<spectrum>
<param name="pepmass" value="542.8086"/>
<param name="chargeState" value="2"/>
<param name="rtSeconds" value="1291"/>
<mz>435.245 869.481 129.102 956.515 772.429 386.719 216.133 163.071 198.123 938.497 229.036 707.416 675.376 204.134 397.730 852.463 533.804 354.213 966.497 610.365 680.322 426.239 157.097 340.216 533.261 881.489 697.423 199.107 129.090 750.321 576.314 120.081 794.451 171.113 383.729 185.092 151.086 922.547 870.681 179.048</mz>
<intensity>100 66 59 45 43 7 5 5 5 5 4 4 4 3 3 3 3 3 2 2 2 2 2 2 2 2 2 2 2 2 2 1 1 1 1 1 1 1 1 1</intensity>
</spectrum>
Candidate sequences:
* KSPPVRGSLSG, 0.99
Modifications: none
Chemical formula: C46H81N15O15
Mass error: -0.9 ppm
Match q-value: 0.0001
Neutral mass: 1083.603 Da
Order taken from the database: R6-L9, S10-G11
Labelled peaks: int SP-CO (157.097), y2 (163.071), int SP (185.092), b2-H2O (198.123), b2-NH3 (199.107), b2 (216.133), y8 2+ (386.719), y9-H2O 2+ (426.239), y9 2+ (435.245), precursor-H2O 2+ (533.804), y6 (576.314), int PVRGSL (610.365), y7 (675.376), y8 (772.429), y9-NH3 (852.463), y9 (869.481), b9 (922.547), y10-H2O (938.497), y10 (956.515)

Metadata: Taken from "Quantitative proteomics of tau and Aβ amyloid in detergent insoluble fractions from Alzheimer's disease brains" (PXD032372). Organism(s): Homo sapiens. Conditions of this sample: material: frontal cortex; clinical group: Alzheimer's disease. Digested with Lys-N. Precursors were fragmented using HCD; instrument: Orbitrap Eclipse.